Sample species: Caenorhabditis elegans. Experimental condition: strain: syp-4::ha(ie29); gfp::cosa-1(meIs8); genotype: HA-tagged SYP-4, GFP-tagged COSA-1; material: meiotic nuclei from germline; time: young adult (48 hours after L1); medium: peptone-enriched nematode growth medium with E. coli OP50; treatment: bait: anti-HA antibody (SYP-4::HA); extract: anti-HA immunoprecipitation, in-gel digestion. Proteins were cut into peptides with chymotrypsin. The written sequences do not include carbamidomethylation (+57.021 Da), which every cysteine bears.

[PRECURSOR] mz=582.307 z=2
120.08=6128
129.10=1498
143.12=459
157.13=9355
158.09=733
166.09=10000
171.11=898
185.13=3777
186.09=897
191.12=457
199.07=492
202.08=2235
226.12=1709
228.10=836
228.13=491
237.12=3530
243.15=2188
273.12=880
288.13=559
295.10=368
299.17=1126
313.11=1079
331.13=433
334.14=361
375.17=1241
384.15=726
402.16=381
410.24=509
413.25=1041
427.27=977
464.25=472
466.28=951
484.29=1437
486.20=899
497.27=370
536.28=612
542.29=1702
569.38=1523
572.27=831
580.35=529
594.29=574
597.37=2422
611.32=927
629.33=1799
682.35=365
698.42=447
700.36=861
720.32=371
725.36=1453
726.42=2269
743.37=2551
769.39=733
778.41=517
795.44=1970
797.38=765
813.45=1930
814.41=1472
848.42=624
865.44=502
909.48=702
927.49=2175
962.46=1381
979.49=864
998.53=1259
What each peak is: y1 at 166.09 | y2 at 237.12 | y8 at 865.44 | y9 at 979.49 | b2 at 185.13 | b3 at 299.17 | b4 at 427.27 | b5 at 484.29 | b6 at 597.37 | b7 at 726.42 | b8 at 813.45 | b9 at 927.49 | b9++ at 464.25 | b10 at 998.53 | y3-NH3 at 334.14 | y7-NH3 at 720.32 | y8-NH3 at 848.42 | y9-NH3 at 962.46 | b4-NH3 at 410.24 | b5-H2O at 466.28 | b6-NH3 at 580.35 | b8-H2O at 795.44 | b9-H2O at 909.48 | a2 at 157.13 | a6 at 569.38 | a7 at 698.42 | internal GL-CO at 143.12 | internal NA-CO at 158.09 | internal GL at 171.11 | internal NA at 186.09 | internal SN at 202.08 | internal LN at 228.13 | internal NK at 243.15 | internal SNA at 273.12 | internal ESN-H2O at 313.11 | internal ESN at 331.13 | internal ESNA at 402.16 | internal LNKG at 413.25 | immonium F at 120.08
Ranking: {"ALNKGLESNAF": "very high, 99%"}
Formula: C51H82N14O17; Calculated monoisotopic mass: 1162.5982 Da; Explained intensity: 74%; Taxon: Caenorhabditis elegans; Observed mass: 1162.599 Da; Cleavage: one end was not made by the enzyme